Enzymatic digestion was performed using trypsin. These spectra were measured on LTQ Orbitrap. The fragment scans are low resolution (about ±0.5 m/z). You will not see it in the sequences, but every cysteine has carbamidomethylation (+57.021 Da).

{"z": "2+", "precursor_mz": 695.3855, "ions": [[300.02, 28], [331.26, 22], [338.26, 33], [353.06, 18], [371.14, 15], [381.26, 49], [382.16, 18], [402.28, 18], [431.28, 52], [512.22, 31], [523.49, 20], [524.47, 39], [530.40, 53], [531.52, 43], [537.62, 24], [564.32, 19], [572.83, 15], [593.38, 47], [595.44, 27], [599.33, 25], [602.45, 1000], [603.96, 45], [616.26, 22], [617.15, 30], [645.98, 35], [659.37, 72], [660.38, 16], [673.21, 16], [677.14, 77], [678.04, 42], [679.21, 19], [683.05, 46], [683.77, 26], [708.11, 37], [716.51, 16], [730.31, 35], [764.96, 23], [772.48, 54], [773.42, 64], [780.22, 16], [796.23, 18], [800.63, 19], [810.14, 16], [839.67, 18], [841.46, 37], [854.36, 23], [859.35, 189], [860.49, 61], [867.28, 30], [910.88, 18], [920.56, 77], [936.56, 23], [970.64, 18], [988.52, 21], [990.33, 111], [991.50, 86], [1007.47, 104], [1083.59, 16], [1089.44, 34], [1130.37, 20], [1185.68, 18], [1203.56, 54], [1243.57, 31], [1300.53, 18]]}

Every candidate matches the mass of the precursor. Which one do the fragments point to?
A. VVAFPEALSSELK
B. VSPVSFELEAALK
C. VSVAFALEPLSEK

It is B, VSPVSFELEAALK. Looking at matched b and y ions, we get 4 for A, 14 for B and 5 for C.

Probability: 98%
Peak labels:
y3	331.26
y4	402.28
y7	773.42
y8	920.56
y9	1007.47
y11	1203.56
y11^2+	602.45
y12^2+	645.98
b6	617.15
b8	859.35
b9	988.52
b11	1130.37
b12	1243.57
y9-NH3	990.33
b6-H2O	599.33
b8-H2O	841.46
b8 isotope	860.49
y9-NH3 isotope	991.50